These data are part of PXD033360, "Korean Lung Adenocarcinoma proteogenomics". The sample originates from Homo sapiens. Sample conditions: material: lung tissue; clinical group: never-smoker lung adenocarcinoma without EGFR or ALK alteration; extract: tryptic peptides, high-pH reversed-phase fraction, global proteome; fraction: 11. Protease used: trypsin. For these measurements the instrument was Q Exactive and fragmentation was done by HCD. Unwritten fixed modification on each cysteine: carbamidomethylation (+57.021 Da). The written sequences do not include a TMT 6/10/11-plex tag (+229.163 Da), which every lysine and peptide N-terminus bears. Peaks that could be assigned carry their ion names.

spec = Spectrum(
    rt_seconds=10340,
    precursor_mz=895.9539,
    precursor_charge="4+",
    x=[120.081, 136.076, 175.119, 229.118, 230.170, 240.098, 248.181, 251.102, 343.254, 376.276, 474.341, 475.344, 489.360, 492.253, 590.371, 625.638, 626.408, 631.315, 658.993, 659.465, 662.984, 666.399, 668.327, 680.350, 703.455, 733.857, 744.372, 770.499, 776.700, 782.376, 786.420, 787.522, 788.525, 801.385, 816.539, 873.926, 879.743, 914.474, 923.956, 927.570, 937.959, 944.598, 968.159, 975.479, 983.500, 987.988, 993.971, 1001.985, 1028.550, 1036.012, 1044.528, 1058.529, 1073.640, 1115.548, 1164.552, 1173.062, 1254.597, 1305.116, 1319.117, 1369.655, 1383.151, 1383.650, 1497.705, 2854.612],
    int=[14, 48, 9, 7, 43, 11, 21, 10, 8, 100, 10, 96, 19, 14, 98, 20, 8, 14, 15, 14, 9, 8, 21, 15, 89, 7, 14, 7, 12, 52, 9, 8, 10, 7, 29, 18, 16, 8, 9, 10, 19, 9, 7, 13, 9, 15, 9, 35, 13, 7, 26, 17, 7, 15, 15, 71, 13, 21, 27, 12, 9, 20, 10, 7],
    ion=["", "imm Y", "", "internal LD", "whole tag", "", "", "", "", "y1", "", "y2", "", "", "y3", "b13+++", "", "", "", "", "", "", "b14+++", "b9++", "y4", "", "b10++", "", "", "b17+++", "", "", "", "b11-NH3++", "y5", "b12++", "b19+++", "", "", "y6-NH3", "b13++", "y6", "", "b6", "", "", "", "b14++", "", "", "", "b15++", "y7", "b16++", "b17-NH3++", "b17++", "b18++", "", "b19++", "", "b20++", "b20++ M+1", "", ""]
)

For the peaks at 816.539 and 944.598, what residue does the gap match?
That is a gap of 128.059, so it matches glutamine (Q) (residue mass 128.059).

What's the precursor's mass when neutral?
In daltons, 3579.786, from (m/z − 1.00728) × 4.

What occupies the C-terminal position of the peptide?
The residue is lysine (K).

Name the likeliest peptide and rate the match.
EREMAEIRDQMQQQLNDYEQLLDVK (prob. 90%)